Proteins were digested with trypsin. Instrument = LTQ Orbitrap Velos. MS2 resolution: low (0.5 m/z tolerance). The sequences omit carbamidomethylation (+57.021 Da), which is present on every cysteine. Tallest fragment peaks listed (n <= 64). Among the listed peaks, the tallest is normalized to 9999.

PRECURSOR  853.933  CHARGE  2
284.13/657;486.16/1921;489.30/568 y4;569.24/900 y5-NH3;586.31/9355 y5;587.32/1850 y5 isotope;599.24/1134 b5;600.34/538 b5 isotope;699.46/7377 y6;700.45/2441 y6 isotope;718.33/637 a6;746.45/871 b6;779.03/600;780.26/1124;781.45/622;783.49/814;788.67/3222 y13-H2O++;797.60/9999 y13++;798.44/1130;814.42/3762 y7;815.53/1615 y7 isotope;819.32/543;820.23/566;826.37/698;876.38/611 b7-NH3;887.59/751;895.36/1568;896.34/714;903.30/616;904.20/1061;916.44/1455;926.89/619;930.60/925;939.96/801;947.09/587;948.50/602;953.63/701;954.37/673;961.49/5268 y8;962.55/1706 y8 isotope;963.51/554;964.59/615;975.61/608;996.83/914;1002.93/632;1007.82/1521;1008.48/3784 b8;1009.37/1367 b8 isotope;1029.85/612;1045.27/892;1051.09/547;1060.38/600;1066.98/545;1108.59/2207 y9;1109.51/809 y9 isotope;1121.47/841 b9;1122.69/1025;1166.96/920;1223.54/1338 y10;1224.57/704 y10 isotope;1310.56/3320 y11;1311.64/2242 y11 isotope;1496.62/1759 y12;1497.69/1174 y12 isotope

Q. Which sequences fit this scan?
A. IPWSDFFDLPSLNR
Conf.: confident

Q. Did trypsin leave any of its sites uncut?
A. No missed cleavages.

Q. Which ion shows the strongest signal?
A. m/z 797.60 is y13++: the last 13 residues (PWSDFFDLPSLNR), charge 2+.

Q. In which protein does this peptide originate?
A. GDP-fucose protein O-fucosyltransferase 2 (POFUT2, A0ABI0P7D0), residues 150 to 163; the same sequence is also encoded elsewhere (other genes: 1).